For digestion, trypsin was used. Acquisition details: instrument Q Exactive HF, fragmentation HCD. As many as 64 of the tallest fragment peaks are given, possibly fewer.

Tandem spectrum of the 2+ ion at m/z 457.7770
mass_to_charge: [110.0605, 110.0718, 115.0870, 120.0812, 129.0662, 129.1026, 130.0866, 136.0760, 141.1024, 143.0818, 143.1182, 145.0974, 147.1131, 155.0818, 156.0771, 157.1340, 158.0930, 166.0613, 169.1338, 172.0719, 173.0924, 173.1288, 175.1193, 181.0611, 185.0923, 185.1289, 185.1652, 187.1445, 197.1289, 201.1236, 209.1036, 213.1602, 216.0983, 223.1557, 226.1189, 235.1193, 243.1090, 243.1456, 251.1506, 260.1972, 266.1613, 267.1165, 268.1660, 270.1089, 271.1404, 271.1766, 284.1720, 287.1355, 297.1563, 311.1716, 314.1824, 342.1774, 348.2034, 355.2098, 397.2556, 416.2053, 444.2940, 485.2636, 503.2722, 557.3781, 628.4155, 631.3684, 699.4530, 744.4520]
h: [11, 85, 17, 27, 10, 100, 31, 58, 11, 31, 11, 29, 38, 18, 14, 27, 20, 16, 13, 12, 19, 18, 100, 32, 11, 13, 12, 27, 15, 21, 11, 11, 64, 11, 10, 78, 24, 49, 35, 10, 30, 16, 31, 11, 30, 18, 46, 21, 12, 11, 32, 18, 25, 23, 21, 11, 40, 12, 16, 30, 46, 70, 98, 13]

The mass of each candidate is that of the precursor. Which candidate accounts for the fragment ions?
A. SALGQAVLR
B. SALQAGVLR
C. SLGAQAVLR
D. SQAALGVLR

D, which is SQAALGVLR.

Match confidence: 99%
Fragment ions: y1-NH3 at 158.09; y1 at 175.12; b2 at 216.10; b3-NH3 at 270.11; int. QAA at 271.14; y2-NH3 at 271.18; b3 at 287.14; y4 at 444.29; y5 at 557.38; y6 at 628.42; y7 at 699.45